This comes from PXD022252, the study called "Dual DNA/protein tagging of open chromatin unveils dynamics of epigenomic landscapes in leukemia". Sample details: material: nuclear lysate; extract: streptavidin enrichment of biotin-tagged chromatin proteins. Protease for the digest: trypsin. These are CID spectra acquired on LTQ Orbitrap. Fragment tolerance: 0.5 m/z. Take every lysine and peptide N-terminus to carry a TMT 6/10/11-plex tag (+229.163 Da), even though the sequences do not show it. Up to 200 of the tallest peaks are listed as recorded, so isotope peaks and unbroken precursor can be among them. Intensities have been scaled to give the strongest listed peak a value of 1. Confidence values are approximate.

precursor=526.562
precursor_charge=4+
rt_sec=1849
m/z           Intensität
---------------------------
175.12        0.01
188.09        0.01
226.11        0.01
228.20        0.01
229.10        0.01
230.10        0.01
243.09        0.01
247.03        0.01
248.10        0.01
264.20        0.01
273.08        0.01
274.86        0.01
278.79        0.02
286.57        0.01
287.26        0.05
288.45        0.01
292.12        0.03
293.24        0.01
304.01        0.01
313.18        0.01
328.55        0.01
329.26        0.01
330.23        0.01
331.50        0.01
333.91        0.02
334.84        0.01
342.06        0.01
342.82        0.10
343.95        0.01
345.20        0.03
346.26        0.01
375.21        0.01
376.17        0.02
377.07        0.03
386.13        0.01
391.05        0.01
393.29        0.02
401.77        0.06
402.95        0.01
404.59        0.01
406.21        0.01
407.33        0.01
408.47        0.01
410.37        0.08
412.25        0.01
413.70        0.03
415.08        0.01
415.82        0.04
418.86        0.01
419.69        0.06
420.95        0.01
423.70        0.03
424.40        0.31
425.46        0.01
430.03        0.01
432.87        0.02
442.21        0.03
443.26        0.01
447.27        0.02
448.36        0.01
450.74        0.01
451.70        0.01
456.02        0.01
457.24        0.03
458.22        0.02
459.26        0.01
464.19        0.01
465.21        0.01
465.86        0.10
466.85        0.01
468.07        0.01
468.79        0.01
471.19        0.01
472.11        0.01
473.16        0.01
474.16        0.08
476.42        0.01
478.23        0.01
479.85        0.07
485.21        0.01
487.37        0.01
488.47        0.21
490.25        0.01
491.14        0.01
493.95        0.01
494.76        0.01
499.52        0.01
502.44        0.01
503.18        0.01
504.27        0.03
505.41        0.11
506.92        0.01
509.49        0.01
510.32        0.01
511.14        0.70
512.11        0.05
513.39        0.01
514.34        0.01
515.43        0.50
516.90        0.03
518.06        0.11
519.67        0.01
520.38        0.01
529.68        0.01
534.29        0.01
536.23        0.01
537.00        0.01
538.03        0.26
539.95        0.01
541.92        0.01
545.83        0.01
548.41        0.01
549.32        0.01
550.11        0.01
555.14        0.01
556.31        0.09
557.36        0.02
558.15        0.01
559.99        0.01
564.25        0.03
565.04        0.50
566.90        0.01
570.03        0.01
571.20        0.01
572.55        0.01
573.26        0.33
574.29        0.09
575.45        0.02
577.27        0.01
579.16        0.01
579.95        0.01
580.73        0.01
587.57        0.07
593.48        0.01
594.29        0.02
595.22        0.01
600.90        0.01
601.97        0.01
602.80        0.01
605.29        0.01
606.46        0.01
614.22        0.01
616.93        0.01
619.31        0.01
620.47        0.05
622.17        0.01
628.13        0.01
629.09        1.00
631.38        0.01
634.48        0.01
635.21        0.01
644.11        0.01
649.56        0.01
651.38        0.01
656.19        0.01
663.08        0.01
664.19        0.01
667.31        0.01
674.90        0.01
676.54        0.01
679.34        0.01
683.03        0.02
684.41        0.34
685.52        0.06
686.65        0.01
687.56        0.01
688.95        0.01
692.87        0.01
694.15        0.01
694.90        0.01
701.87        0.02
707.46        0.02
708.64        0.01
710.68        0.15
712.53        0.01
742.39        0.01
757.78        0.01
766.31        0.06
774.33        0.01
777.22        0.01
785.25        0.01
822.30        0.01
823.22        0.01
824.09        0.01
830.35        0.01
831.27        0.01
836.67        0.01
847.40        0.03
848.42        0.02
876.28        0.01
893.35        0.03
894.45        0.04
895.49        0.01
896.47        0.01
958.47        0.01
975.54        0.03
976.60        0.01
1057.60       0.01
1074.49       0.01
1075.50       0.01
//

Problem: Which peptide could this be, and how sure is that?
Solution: VINQYQVVKPTAER
Certainty: near certain

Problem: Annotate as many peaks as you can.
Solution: b4^2 = 342.82; b5^2 or b2-H2O = 424.40; b2 = 442.21; b2+i = 443.26; y6^2 = 465.86; y10^3 = 474.16; b6^2 = 488.47; y7^2 = 515.43; b7^2 = 538.03; b3 = 556.31; b3+i = 557.36; y8^2 = 565.04; y5 = 573.26; y5+i = 574.29; b8^2 = 587.57; y9^2 = 629.09; b4 = 684.41; b4+i = 685.52; y10^2 = 710.68; b5 = 847.40; b5+i = 848.42; b6 = 975.54; b6+i = 976.60

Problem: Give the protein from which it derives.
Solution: Ubiquitin carboxyl-terminal hydrolase 10 (USP10, Q14694), residues 772 to 785.

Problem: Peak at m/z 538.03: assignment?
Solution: The peak at m/z 538.03 is the ion b7^2, which here means the first 7 residues (VINQYQV), charge 2+.